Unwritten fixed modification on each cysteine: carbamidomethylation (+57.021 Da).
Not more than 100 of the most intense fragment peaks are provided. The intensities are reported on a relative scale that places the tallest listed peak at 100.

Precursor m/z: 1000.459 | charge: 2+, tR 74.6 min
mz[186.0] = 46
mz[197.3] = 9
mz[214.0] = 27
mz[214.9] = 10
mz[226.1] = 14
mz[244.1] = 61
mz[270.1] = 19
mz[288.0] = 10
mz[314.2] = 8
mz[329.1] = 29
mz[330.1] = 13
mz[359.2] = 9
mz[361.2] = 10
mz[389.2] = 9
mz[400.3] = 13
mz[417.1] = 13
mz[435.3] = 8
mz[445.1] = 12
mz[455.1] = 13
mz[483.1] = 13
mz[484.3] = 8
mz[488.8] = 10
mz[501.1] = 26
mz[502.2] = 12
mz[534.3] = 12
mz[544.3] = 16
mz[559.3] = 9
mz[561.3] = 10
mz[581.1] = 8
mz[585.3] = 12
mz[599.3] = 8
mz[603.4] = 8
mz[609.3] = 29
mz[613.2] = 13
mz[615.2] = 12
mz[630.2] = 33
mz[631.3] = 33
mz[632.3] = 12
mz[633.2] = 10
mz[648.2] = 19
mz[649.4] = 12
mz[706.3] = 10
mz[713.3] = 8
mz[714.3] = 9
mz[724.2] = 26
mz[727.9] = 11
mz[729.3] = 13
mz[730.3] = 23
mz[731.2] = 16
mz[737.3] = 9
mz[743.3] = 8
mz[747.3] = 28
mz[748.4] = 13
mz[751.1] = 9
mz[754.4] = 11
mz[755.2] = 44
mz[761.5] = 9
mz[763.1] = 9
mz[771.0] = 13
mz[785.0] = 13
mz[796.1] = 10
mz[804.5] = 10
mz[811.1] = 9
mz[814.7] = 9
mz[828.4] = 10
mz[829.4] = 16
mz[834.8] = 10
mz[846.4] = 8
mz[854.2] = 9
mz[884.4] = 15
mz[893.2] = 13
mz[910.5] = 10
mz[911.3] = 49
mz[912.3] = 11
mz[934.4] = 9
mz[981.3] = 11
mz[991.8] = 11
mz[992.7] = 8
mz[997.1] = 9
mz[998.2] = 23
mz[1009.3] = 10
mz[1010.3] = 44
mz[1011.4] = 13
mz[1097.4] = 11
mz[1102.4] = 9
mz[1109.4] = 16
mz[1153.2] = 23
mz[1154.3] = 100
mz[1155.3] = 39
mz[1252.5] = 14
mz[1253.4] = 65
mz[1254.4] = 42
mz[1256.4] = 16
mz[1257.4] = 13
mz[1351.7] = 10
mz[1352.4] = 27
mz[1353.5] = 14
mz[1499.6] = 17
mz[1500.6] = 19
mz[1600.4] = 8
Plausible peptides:
* NVDATFVVGVNCN(+0.98)SYDPK	secure, 98%
Elemental formula: C86H130N22O31S | Calculated mass: 1998.8993 Da | Protein: Glyceraldehyde-3-phosphate dehydrogenase (gap, D6GSK9) | Position in protein: 129-146 | Protein's organism: Filifactor alocis | Precursor neutral mass: 1998.903 Da | Order not shown by the fragments: N1-V2, S14-Y15, P17-K18
Peak annotations:
186.0  a2
214.0  b2
226.1  y2-18
244.1  y2
329.1  b3
359.2  y3
483.1  b5-18
501.1  b5
609.3  y5
630.2  b6-18
648.2  b6
724.2  y6
729.3  b7-18
730.3  b7-17
747.3  b7
748.4  b7 M+1
828.4  b8-18
829.4  b8-17
846.4  b8
884.4  y7
981.3  y8-17
998.2  y8
1097.4  y9
1154.3  y10
1155.3  y10 M+1
1253.4  y11
1254.4  y11 M+1
1352.4  y12
1353.5  y12 M+1
1499.6  y13
1500.6  y13 M+1
1600.4  y14

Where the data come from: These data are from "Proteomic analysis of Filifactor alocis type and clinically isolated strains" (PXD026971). The sample material stems from Filifactor alocis. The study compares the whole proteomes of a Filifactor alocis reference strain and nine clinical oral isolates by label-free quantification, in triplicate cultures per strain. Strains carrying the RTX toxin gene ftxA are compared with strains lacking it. The enzyme used for digestion was trypsin. Setup: Orbitrap Fusion, HCD. MS2 resolution: low (0.5 m/z tolerance).